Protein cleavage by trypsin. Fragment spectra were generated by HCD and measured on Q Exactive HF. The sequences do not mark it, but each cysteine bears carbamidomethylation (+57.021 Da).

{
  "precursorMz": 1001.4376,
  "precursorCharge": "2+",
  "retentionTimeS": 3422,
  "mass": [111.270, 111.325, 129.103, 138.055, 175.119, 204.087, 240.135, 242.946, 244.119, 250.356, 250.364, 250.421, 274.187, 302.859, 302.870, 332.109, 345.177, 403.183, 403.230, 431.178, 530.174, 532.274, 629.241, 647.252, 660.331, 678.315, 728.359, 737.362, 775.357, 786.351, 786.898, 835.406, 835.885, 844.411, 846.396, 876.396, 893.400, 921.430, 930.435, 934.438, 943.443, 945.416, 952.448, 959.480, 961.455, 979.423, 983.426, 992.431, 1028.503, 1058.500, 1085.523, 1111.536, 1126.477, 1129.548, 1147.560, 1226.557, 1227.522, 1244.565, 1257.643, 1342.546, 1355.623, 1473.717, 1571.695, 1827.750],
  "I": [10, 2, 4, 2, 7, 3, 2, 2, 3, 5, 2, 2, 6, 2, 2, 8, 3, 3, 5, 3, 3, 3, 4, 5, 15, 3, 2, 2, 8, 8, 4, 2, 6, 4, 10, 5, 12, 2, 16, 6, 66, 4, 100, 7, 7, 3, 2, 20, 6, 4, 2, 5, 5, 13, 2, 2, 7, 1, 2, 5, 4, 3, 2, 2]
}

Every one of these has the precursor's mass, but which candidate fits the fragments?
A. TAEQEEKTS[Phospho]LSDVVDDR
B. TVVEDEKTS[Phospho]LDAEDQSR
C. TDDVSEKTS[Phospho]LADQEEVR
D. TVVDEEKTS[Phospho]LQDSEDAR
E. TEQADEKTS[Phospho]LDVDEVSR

Answer: C, TDDVSEKTS[Phospho]LADQEEVR.

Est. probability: 99%
Fragment matches: precursor-H3PO4^2 952.448, precursor-H2O^2 992.431, y5 660.331, b11-H3PO4 1129.548, y15^2 893.400, y7 846.396, b3 332.109, y13^2 786.351, y1 175.119, y8 959.480, b11 1227.522, y2 274.187, y9-H3PO4 1028.503, y14^2 835.885, b8 876.396, y9 1126.477, b12 1342.546, b6 647.252, y3 403.230, b10-H3PO4 1058.500, b6-H2O 629.241, y11 1355.623, y15-H3PO4^2 844.411, y14-H3PO4^2 786.898, b9-H3PO4 945.416, b4 431.178, y4 532.274, y13-H3PO4 1473.717, internal SEK 345.177, a4 403.183, y11^2 678.315, y11-H3PO4 1257.643, y13 1571.695, y13-H3PO4^2 737.362, b16 1827.750, b12-H3PO4 1244.565